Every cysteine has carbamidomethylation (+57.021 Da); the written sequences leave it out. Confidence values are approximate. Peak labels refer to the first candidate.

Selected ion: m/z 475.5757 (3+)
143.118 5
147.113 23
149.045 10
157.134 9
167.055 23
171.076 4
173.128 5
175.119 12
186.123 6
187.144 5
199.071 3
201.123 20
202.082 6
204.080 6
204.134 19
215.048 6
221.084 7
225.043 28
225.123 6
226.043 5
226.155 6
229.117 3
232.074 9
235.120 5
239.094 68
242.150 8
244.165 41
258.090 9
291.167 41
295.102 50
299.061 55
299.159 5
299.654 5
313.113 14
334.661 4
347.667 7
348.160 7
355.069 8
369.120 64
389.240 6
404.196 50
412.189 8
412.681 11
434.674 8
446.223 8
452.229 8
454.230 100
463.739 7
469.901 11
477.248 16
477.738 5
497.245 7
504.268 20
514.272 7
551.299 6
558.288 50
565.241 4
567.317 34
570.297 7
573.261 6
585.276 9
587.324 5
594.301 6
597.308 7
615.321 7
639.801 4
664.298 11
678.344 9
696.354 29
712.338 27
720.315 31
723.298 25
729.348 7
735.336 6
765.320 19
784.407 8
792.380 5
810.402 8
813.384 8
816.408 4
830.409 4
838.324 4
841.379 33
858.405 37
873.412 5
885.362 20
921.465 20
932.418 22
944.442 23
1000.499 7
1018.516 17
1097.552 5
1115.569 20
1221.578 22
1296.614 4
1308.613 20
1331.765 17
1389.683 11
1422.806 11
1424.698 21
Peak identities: 454.230 [y4], 291.167 [y3], 858.405 [b7], 567.317 [y5], 841.379 [b7-NH3], 696.354 [y6], 712.338 [b6-NH3], 147.113 [y1], 1221.578 [b10], 204.134 [y2], 477.248 [b8-H2O++], 469.901 [precursor-NH3+++], 678.344 [y6-H2O], 810.402 [y7], 497.245 [b4-NH3], 597.308 [b5-H2O], 615.321 [b5], 514.272 [b4], 186.123 [y2-H2O], 477.738 [b8-NH3++], 299.159 [b5-H2O++], 587.324 [a5], 299.654 [b5-NH3++], 792.380 [y7-H2O], 830.409 [a7], 1296.614 [y11], 639.801 [b11++]
Call: KRDNTNEIYSGK
ID confidence: very strong, 99%
Theoretical neutral mass: 1423.7056 Da; Intensity explained: 31%; Bonds covered: 9 of 11; Organism: Homo sapiens; Precursor neutral mass: 1423.705 Da

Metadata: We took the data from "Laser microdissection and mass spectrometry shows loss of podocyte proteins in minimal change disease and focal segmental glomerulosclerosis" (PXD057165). The biological source of the sample is Homo sapiens. Protease for the digest: trypsin. Run on Q Exactive.